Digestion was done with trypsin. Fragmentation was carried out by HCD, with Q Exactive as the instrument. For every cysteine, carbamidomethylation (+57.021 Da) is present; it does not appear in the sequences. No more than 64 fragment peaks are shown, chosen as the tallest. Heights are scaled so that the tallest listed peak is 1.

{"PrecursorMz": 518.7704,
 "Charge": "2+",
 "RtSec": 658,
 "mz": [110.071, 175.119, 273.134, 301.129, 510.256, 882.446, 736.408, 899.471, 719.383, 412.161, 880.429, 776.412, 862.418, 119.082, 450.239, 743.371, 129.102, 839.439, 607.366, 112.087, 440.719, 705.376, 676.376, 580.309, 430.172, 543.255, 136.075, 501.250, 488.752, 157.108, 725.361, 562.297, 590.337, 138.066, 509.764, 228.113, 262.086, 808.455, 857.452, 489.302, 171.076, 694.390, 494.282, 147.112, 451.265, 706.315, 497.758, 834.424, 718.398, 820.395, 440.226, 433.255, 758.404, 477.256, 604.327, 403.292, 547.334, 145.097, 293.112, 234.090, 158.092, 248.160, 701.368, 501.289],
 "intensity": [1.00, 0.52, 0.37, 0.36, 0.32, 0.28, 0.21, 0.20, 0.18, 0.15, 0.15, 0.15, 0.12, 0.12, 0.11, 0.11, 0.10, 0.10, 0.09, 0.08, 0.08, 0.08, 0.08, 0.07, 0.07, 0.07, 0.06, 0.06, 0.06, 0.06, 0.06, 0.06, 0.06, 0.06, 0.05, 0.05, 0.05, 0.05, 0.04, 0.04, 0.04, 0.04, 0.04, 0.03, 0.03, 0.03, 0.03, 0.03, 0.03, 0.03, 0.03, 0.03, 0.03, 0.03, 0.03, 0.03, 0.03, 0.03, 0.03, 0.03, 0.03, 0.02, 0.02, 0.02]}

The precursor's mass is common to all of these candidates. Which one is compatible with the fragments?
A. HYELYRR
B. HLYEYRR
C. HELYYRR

Candidate A.

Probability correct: 99%
Identified fragments:
* 110.071 = immonium H
* 112.087 = immonium R-NH3
* 136.075 = immonium Y
* 157.108 = y1-H2O
* 158.092 = y1-NH3
* 175.119 = y1
* 273.134 = a2
* 293.112 = YE internal
* 301.129 = b2
* 412.161 = b3-H2O
* 430.172 = b3
* 433.255 = LYR internal
* 450.239 = y6^2
* 477.256 = y3-NH3
* 494.282 = y3
* 509.764 = precursor-H2O^2
* 510.256 = precursor-NH3^2
* 543.255 = b4
* 562.297 = ELYR internal
* 590.337 = y4-NH3
* 607.366 = y4
* 706.315 = b5
* 718.398 = y5-H2O
* 719.383 = y5-NH3
* 736.408 = y5
* 834.424 = a6
* 862.418 = b6
* 882.446 = y6-NH3
* 899.471 = y6
Likely interfering peptide: TCATDLQTK (2+, m/z 519.25): y1 147.112, y2 248.160, b2 262.086, y4 489.302, y5 604.327, y6 705.376, y7 776.412